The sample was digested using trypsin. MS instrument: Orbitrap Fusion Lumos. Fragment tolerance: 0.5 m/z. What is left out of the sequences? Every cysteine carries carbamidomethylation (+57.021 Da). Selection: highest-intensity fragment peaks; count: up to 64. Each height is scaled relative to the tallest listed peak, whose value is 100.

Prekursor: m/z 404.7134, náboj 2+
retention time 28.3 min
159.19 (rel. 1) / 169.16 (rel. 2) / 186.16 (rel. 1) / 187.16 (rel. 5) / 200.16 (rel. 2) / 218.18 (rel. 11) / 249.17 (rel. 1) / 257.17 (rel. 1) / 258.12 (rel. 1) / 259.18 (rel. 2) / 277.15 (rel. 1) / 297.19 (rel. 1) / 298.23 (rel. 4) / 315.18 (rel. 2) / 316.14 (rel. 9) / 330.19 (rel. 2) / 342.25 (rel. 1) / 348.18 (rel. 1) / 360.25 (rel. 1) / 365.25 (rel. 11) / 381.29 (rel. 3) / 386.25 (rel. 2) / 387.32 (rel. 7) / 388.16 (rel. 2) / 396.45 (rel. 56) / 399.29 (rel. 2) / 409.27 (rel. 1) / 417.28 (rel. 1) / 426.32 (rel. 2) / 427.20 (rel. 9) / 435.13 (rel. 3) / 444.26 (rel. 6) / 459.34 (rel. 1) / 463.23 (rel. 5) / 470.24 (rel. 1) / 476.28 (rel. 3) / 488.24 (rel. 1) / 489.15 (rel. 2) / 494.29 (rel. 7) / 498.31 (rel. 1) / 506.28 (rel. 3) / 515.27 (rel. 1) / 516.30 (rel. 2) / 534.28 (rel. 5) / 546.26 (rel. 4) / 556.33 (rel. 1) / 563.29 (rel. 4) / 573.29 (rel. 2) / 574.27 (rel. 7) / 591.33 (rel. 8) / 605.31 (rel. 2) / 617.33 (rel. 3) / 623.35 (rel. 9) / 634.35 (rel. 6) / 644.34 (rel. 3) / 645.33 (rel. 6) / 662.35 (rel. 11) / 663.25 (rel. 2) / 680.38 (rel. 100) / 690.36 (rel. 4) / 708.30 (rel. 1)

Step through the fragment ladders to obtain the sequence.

Converting the precursor at m/z 404.7134 (2+) to neutral mass gives 807.412 Da.

y ions read from the C-terminal end; the starting point is water plus a proton (19.018):
y2 218.18: +199.16 = possibly A + K/Q
y3 365.25: +147.07 = F
y4 494.29: +129.04 = E
y5 623.35: +129.06 = E
y6 680.38: +57.03 = G
Last y ion to MH+: 128.04 = K/Q

b series | from N-terminus | start H+ (1.007):
b 444.26: +443.25 = a gap (residues unknown)
b 591.33: +147.07 = F
b 662.35: +71.02 = A
Whole peptide (MH+, less water) minus the last b ion: 128.06 = K/Q

The matched peptide is KGEEFAK, calculated mass 807.413 Da. These steps cannot tell K from Q.

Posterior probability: 0.99
Identified fragments:
| m/z | ion |
|---|---|
| 218.18 | y2 |
| 365.25 | y3 |
| 494.29 | y4 |
| 623.35 | y5 |
| 680.38 | y6 |
| 444.26 | b4 |
| 591.33 | b5 |
| 662.35 | b6 |
| 200.16 | y2-H2O |
| 476.28 | y4-H2O |
| 605.31 | y5-H2O |
| 169.16 | b2-NH3 |
| 298.23 | b3-NH3 |
| 427.20 | b4-NH3 |
| 573.29 | b5-H2O |
| 574.27 | b5-NH3 |
| 644.34 | b6-H2O |
| 645.33 | b6-NH3 |
| 563.29 | a5 |
| 634.35 | a6 |